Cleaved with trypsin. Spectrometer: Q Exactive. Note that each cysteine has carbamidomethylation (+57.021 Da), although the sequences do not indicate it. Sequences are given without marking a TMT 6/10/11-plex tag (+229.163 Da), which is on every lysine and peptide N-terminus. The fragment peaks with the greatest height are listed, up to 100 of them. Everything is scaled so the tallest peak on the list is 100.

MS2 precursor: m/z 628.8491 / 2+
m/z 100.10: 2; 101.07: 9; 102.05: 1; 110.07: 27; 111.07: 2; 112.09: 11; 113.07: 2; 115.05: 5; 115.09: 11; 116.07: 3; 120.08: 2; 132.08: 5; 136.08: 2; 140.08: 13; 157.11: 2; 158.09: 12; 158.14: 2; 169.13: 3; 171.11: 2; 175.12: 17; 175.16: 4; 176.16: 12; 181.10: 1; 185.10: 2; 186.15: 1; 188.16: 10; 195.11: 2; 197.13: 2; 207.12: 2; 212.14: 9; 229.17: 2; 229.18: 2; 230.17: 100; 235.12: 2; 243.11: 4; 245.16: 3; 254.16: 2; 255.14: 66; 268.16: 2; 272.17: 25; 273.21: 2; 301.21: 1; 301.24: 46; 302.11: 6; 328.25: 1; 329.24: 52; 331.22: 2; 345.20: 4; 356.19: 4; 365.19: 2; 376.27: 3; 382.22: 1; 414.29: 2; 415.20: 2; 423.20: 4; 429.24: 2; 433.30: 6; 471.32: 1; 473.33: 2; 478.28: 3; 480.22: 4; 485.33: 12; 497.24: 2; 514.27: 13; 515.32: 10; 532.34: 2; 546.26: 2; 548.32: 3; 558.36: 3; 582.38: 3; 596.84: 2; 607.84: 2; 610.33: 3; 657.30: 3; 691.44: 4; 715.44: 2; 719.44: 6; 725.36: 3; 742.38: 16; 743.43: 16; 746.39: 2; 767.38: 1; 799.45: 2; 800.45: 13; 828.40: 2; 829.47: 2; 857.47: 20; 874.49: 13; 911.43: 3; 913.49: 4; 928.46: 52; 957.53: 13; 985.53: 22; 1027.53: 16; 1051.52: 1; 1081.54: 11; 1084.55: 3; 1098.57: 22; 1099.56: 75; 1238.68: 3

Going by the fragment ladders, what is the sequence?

For the precursor at m/z 628.8491 in charge state 2+, the neutral mass is 1255.684 Da.

From the C-terminus, the y series, with water plus one proton (19.018) as its origin:
y1 175.12: +156.10 = R
y2 272.17: +97.05 = P
y? 514.27: +242.10 = a gap that could be N + Q
y? 742.38: +228.11 = a gap that could be D + L/I, or E + V, or M + P
y? 928.46: +186.08 = W
Final y -> MH+: 328.23 = V with the terminal +229.16

Stepping through the b ions from the N-terminus, beginning from a proton (1.007):
b1 329.24: +328.23 = V with the terminal +229.16
b2 515.32: +186.08 = W
b4 743.43: +228.11 = a gap that could be D + L/I, or E + V, or M + P
b5 800.45: +57.02 = G
b6 857.47: +57.02 = G
b7 985.53: +128.06 = Q
What is left from the last b ion to MH+ less water: 253.15 = a gap that could be P + R

Sequence with mass gaps: VW(228.11 Da)GGQPR.

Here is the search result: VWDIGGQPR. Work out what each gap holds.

DI weighs 228.111, for the gap of 228.11.
Calculated mass 1255.688 Da; observed 1255.684 Da.

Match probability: 0.99
Assigned peaks:
101.07,imm. Q
112.09,imm. R-NH3
115.05,GG internal
157.11,y1-H2O
158.09,y1-NH3
171.11,IG internal
175.12,y1
230.17,tag ion
243.11,GGQ internal
254.16,y2-H2O
255.14,y2-NH3
272.17,y2
301.24,a1
302.11,WD internal
329.24,b1
356.19,IGGQ internal
382.22,y3-H2O
415.20,WDI internal
497.24,y5-NH3
514.27,y5
515.32,b2
610.33,y6-NH3
725.36,y7-NH3
742.38,y7
743.43,b4
800.45,b5
829.47,a6
857.47,b6
911.43,y8-NH3
928.46,y8
957.53,a7
985.53,b7